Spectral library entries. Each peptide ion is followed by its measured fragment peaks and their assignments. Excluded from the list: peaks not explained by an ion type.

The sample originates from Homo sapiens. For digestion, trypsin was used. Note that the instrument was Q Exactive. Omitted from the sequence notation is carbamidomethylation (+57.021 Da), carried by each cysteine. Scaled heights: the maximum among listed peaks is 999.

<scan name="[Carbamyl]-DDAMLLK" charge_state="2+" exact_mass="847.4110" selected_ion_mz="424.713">
<m_z>690.384 575.358 504.322 431.196 373.281 345.106 318.111 316.169 274.067 260.197 245.133 242.185 217.137 187.072 159.040 147.113 131.046 130.086 129.102</m_z>
<abundance>999 813 535 177 343 165 427 208 97 433 176 65 61 35 217 243 184 149 127</abundance>
<ann>"y(6)" "y(5)" "y(4)" "int. DAML" "y(3)" "b(3)" "int. DAM" "int. AML" "b(2)" "y(2)" "int. ML" "y(2)-H2O" "int. ML-CO" "int. DA" "b(1)" "y(1)" "a(1)" "y(1)-NH3" "y(1)-H2O"</ann>
</scan>
Reliability: 90%

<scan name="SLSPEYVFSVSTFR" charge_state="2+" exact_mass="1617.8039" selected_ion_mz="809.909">
<m_z>1418.700 1331.666 1234.613 1216.603 1105.569 942.505 924.487 843.437 825.420 696.368 666.336 659.306 609.336 510.268 489.235 477.199 423.236 390.165 314.135 296.125 288.156 227.103 201.124 199.108 173.129</m_z>
<abundance>340 938 435 61 999 632 20 919 35 259 38 11 60 72 29 25 13 81 28 16 13 47 26 18 29</abundance>
<ann>"y(12)" "y(11)" "y(10)" "y(10)-H2O" "y(9)" "y(8)" "y(8)-H2O" "y(7)" "y(7)-H2O" "y(6)" "y(11)++" "b(6)-H2O" "y(5)" "y(4)" "int. PEYV" "int. SPEY" "y(3)" "int. PEY" "int. SPE" "int. SPE-H2O" "b(3)" "int. PE" "b(2)" "int. PE-CO" "a(2)"</ann>
</scan>
Reliability: 99%

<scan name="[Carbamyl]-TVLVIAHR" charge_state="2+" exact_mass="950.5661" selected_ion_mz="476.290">
<m_z>807.521 708.452 595.367 496.298 456.282 383.215 366.189 357.213 329.218 312.179 295.150 244.129 226.119 213.160 185.165 175.119 145.061</m_z>
<abundance>153 999 882 603 31 123 14 98 13 22 13 95 175 27 29 62 18</abundance>
<ann>"y(7)" "y(6)" "y(5)" "y(4)" "b(4)" "y(3)" "y(3)-NH3" "b(3)" "a(3)" "y(2)" "y(2)-NH3" "b(2)" "b(2)-H2O" "int. VL" "int. VL-CO" "y(1)" "b(1)"</ann>
</scan>
Reliability: 90%

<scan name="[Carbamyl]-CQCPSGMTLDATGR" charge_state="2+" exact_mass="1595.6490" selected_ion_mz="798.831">
<m_z>1265.570 1105.532 1008.475 921.448 733.385 519.249 492.133 404.226 332.102 289.097 204.043</m_z>
<abundance>228 999 114 98 53 21 22 32 15 24 11</abundance>
<ann>"y(12)" "y(11)" "y(10)" "y(9)" "y(7)" "y(5)" "b(3)" "y(4)" "b(2)" "int. QC" "b(1)"</ann>
</scan>
Reliability: 90%

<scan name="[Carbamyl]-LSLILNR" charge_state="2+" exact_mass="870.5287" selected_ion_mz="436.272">
<m_z>715.445 697.431 628.414 515.330 402.246 385.218 339.202 314.207 289.162 272.135 244.129 226.119 201.124 175.119 173.129 157.097 129.102</m_z>
<abundance>999 53 378 457 250 26 42 10 35 40 31 29 19 23 10 27 44</abundance>
<ann>"y(6)" "b(6)" "y(5)" "y(4)" "y(3)" "y(3)-NH3" "b(3)-H2O" "int. SLI" "y(2)" "y(2)-NH3" "b(2)" "b(2)-H2O" "int. SL" "y(1)" "int. SL-CO" "b(1)" "a(1)"</ann>
</scan>
Reliability: 90%